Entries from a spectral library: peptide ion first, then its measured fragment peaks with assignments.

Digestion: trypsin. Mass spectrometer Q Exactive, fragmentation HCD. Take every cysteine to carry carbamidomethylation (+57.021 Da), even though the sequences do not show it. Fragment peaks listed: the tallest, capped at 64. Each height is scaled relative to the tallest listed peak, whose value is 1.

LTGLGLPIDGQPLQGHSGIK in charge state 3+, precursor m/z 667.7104
[
120.08:0.07
142.12:0.07
143.12:0.08
157.13:0.08
159.08:0.27
171.11:0.05
175.12:0.12
183.15:0.26
185.13:0.07
187.07:0.48
187.14:0.14 "a2"
197.13:0.05 "b2-H2O"
211.14:0.11
215.14:0.15 "b2"
228.13:0.14
230.11:0.05
243.13:0.06
246.16:0.15
254.15:0.15 "b3-H2O"
258.11:0.06
272.16:0.10 "b3"
286.10:0.07
300.16:0.06
301.11:0.05
302.10:1.00
311.17:0.07
313.22:0.05
317.19:0.05
326.17:0.08
345.14:0.07
359.03:0.21
373.13:0.74
388.23:0.12
404.25:0.07 "y4"
414.27:0.06 "a5"
440.21:0.05
442.27:0.06 "b5"
458.22:0.06
468.77:0.09 "y9^2"
471.27:0.10
486.22:0.06
511.25:0.07
527.35:0.05
535.27:0.17
537.34:0.07 "b6-H2O"
584.35:0.13
598.33:0.10 "y6"
618.82:0.08 "y12^2"
648.35:0.17
655.39:0.26
719.39:0.34
721.39:0.05
723.89:0.27 "y14^2"
726.39:0.06 "y7"
784.43:0.70
848.43:0.73
897.51:0.21
936.53:0.33 "y9"
961.51:0.23
968.55:0.05
1032.55:0.07
1121.61:0.06 "y11"
1236.63:0.17 "y12"
1446.75:0.07
]
Match confidence: confident

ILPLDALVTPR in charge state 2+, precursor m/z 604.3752
[
111.72:0.06
120.08:0.18
129.10:0.08
133.09:0.09
136.08:0.10
143.47:0.06
158.08:0.07
171.50:0.06
175.12:0.07 "y1"
183.15:0.79 "int. LP-CO"
199.18:0.59 "a2"
211.14:0.35 "int. LP"
217.14:0.30
227.17:0.22 "b2"
229.12:0.14 "int. LD"
229.15:0.12
243.12:0.07
243.15:0.07
245.13:0.25
247.13:0.06
250.54:0.08
255.14:0.11 "y2-NH3"
272.17:0.12 "y2"
326.17:0.35 "int. PLD"
342.20:0.08
373.22:0.16 "y3"
378.07:0.08
397.21:0.22 "int. PLDA"
472.29:0.29 "y4"
482.30:0.08
491.29:0.19 "y9^2"
510.29:0.15 "int. PLDAL"
585.37:0.27 "y5"
656.41:0.45 "y6"
771.44:1.00 "y7"
884.52:0.34 "y8"
894.27:0.07
981.57:0.62 "y9"
]
Match confidence: confident

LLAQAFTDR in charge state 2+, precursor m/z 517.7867
[
110.07:0.04
112.09:0.05 "immonium R-NH3"
114.07:0.06
115.09:0.04
116.07:0.04
120.08:0.08 "immonium F"
129.10:0.08
130.09:0.04
136.08:0.03
147.11:0.05
157.11:0.03 "y1-H2O"
157.13:0.07 "int. LA-CO"
158.09:0.18 "y1-NH3"
159.08:0.10
167.06:0.06
173.09:0.03
173.13:0.09
175.12:1.00 "y1"
183.08:0.03
185.13:0.14 "int. LA"
186.12:0.04
187.14:0.14
199.18:0.37 "a2"
200.10:0.08 "int. AQ"
201.12:0.04
208.05:0.03
215.14:0.04
227.14:0.06
227.18:0.17 "b2"
229.13:0.41
239.09:0.03
244.16:0.07
246.16:0.07
271.14:0.03 "int. AQA"
272.16:0.37
290.15:0.04 "y2"
298.21:0.03 "b3"
299.06:0.16
325.19:0.03
342.21:0.28
343.20:0.15
344.97:0.04
358.21:0.04
359.24:0.02
360.18:0.04 "y6-H2O^2"
368.68:0.04
482.27:0.03
487.30:0.06
499.30:0.11
500.28:0.25
502.02:0.06
503.02:0.06
538.26:0.10 "y4"
609.30:0.24 "y5"
706.35:0.03
720.33:0.06 "y6-NH3"
736.35:0.07
737.36:0.11 "y6"
773.36:0.03
808.39:0.43 "y7"
819.44:0.05
835.43:0.06
836.45:0.03
921.48:0.05 "y8"
]
Match confidence: confident

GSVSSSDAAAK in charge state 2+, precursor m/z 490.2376
[
117.07:0.06 "a2"
129.10:0.11 "y1-H2O"
133.06:0.33
143.08:0.09
145.06:0.06 "b2"
147.11:0.13 "y1"
149.04:0.08
159.11:0.07
161.45:0.05
167.05:0.15
168.06:0.05
175.12:0.20
187.07:0.05
187.11:0.06
187.14:0.19
204.10:0.06
207.86:0.08
208.28:0.07
215.14:0.22
218.15:0.11 "y2"
224.29:0.05
226.12:0.18 "b3-H2O"
226.14:0.05
244.13:0.07 "b3"
275.13:0.09
286.18:0.10
287.18:0.18
289.19:0.07 "y3"
301.86:0.05
360.22:0.08 "y4"
381.80:0.09
401.98:0.13
418.99:0.22
419.99:1.00
430.15:0.06
562.28:0.08 "y6"
649.31:0.25 "y7"
695.32:0.05
736.35:0.52 "y8"
835.40:0.06 "y9"
]
Match confidence: confident

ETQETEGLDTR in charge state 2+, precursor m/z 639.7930
[
112.09:0.02 "immonium R-NH3"
120.08:0.03
129.07:0.03
129.10:0.04
130.05:0.03
140.07:0.13
147.11:0.03
158.08:0.05
158.09:0.02 "y1-NH3"
167.08:0.04
175.12:0.14 "y1"
185.09:0.14
195.08:0.13
203.10:0.10 "a2"
208.88:0.02
212.10:0.06 "int. TQ-H2O"
213.09:0.18 "b2-H2O"
223.07:0.02
230.11:0.11 "int. TQ"
231.10:0.08 "b2"
232.14:0.02
240.10:0.07 "int. QE-H2O"
241.08:0.11
258.11:0.11 "int. QE"
259.14:0.03 "y2-NH3"
276.17:1.00 "y2"
295.14:0.02
296.12:0.02
297.12:0.09
306.11:0.05
323.13:0.29
324.12:0.07
341.14:0.20 "b3-H2O"
342.13:0.06 "b3-NH3"
352.19:0.02
359.15:0.04 "b3"
374.17:0.02 "y3-NH3"
391.19:0.18 "y3"
399.15:0.02
425.16:0.02
435.15:0.02
453.16:0.04
467.17:0.02
470.18:0.05 "b4-H2O"
471.17:0.03 "b4-NH3"
504.28:0.05 "y4"
506.74:0.03
510.18:0.02
515.74:0.08 "y9-H2O^2"
516.24:0.04 "y9-NH3^2"
534.97:0.02
553.22:0.03
561.30:0.47 "y5"
672.33:0.08 "y6-H2O"
690.34:0.30 "y6"
755.31:0.03
773.38:0.04 "y7-H2O"
791.39:0.48 "y7"
902.42:0.10 "y8-H2O"
920.43:0.32 "y8"
1030.46:0.02
1031.46:0.08 "y9-NH3"
1048.49:0.10 "y9"
1049.48:0.05
]
Match confidence: confident